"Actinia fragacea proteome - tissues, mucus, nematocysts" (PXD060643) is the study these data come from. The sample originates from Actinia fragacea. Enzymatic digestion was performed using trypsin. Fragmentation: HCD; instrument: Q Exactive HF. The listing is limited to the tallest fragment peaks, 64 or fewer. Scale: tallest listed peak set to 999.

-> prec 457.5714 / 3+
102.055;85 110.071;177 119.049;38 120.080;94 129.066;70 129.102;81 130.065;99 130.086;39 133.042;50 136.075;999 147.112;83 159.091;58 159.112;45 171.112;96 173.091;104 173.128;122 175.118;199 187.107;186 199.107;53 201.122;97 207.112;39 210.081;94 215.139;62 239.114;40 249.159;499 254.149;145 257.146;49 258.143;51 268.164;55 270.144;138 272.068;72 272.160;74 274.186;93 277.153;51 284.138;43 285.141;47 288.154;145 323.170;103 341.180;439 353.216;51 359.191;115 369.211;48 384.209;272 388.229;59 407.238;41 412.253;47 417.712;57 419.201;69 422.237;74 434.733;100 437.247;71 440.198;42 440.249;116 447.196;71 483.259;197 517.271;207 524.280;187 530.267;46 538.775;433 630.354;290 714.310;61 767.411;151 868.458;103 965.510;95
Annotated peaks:
* 102.055 = E immonium
* 110.071 = H immonium
* 136.075 = Y immonium
* 171.112 = internal-PT-CO
* 175.118 = y1+
* 199.107 = internal-PT
* 239.114 = internal-TH
* 249.159 = a2+
* 274.186 = y2+
* 277.153 = b2+
* 384.209 = y6++
* 388.229 = y3+
* 434.733 = y7++
* 483.259 = y8++
* 517.271 = y4+
* 538.775 = y9-H2O++
* 630.354 = y5+
* 767.411 = y6+
* 868.458 = y7+
* 965.510 = y8+
Potential peptides: {"YIEPTHLENVR": 0.99}
Chemical formula: C61H95N17O19 | Cleavages seen: 9 of 10 | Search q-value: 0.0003 | Source protein: Propionyl-CoA carboxylase alpha chain, mitochondrial (LOC116286391, A0A6P8GWY6) | Order not shown by the fragments: Y1-I2